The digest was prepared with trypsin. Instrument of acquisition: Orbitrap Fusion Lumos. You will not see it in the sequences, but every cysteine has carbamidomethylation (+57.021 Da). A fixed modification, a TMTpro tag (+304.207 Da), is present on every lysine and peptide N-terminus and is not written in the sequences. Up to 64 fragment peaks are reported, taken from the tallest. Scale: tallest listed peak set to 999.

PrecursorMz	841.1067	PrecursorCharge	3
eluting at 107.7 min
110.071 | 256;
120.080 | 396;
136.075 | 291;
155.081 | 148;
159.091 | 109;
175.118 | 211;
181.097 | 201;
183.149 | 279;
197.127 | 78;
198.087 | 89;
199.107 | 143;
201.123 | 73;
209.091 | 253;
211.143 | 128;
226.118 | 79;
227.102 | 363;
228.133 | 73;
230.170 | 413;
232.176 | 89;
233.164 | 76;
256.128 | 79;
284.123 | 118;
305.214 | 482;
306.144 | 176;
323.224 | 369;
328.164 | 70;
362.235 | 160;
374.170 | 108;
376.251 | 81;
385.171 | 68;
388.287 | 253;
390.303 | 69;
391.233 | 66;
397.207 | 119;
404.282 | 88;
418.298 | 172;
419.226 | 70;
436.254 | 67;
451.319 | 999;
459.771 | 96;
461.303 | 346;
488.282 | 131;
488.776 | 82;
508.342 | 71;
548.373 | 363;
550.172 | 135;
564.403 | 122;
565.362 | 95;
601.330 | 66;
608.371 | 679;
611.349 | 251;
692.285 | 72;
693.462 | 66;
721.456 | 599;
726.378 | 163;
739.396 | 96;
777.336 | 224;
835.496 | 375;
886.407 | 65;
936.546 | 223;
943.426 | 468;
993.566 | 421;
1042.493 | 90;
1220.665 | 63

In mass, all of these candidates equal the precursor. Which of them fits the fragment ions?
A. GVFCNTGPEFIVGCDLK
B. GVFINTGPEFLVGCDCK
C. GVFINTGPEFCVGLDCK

The peptide is GVFINTGPEFLVGCDCK (B).

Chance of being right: 99%
Peaks accounted for: 120.080 is F immonium, 155.081 is int GP, 199.107 is int PE-CO, 209.091 is int PE-H2O, 227.102 is int PE, 228.133 is int IN, 256.128 is int TGP, 284.123 is int GPE, 305.214 is whole tag, 362.235 is b(1), 374.170 is int PEF, 385.171 is int TGPE, 451.319 is y(1), 461.303 is b(2), 608.371 is b(3), 611.349 is y(2), 693.462 is a(4), 721.456 is b(4), 726.378 is y(3), 835.496 is b(5), 886.407 is y(4), 936.546 is b(6), 943.426 is y(5), 993.566 is b(7), 1042.493 is y(6)